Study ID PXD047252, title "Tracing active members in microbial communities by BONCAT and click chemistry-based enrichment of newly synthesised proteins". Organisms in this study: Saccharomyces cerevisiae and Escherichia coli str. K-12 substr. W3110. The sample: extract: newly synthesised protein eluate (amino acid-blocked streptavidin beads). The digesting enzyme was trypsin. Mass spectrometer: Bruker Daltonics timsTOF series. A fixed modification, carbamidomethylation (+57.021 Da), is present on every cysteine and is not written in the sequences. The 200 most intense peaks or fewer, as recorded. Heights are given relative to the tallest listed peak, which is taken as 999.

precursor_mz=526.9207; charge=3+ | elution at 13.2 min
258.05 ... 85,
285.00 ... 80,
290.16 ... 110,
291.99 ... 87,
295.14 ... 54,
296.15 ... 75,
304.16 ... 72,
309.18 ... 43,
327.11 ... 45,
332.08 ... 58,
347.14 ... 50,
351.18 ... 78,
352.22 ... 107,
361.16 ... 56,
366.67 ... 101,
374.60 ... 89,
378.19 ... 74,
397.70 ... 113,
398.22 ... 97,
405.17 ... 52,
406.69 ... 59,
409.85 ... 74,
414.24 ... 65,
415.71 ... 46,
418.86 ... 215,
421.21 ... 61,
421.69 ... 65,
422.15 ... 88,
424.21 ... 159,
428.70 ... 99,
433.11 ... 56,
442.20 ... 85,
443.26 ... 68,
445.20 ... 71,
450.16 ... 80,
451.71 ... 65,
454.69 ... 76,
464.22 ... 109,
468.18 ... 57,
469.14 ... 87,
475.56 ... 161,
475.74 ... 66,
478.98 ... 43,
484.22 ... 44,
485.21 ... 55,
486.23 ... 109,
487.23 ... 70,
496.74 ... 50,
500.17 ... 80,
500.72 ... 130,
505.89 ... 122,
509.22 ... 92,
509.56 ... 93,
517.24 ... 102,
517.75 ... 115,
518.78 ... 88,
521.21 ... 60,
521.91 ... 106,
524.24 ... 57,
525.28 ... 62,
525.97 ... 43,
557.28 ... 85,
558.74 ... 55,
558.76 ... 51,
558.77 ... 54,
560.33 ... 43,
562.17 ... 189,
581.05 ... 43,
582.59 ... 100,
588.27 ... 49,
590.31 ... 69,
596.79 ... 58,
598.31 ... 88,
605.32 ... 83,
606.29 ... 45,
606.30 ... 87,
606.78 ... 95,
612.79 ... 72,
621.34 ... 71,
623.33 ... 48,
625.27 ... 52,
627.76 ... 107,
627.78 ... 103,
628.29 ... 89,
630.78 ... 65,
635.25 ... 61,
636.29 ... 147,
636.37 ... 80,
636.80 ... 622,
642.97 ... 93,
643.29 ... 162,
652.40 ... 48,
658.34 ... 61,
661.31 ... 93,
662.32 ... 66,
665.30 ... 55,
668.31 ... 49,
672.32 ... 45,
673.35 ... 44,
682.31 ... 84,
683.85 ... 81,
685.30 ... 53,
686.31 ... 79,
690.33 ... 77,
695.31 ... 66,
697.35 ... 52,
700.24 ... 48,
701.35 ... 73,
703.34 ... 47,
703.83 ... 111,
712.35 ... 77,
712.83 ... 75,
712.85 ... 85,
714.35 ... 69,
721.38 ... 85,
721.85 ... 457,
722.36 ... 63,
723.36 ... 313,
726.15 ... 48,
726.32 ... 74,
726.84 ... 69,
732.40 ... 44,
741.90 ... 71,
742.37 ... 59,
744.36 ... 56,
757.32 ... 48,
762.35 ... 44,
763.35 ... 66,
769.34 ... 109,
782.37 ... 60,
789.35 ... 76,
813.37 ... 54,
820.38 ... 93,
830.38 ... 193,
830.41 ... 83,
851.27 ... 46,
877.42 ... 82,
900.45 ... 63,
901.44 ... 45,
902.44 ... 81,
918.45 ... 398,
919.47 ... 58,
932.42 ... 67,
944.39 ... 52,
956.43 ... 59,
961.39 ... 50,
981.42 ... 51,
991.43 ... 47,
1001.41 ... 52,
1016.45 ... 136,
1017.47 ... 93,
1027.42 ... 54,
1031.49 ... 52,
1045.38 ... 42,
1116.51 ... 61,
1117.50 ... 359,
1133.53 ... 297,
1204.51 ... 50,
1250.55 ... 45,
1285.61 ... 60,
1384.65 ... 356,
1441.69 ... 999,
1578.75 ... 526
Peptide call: HGLHTDASHRYER
Est. probability: 99%
Not ruled out: none found
Molecular formula: C66H99N25O21
Calculated mass: 1577.7447 Da
Mass error: -2.8 ppm
Source protein: Phenylalanine--tRNA ligase beta subunit (pheT, Q8XE32)
Protein positions: 350-362
Species: Escherichia coli
Residues whose order the peaks leave open: H4-T5, S8-H9, R10-Y11, E12-R13
Annotation: b3-H2O (290.16) | y2 (304.16) | b7++ (366.67) | y6++ (424.21) | y8++ (517.24) | y9-H2O++ (558.76) | y4-H2O (605.32) | y4-NH3 (606.30) | y4 (623.33) | y10-NH3++ (627.78) | y10++ (636.29) | b6-H2O (643.29) | b6 (661.31) | y12-H2O++ (712.35) | y12-NH3++ (712.83) | y12-H2O++ 13C (712.85) | y5-H2O (742.37) | y6-NH3 (830.38) | y7-H2O (900.45) | y7 (918.45) | b9 (956.43) | y8-NH3 (1016.45) | y9-H2O (1116.51) | y9-NH3 (1117.50) | y11 (1384.65) | y12 (1441.69) | precursor (1578.75)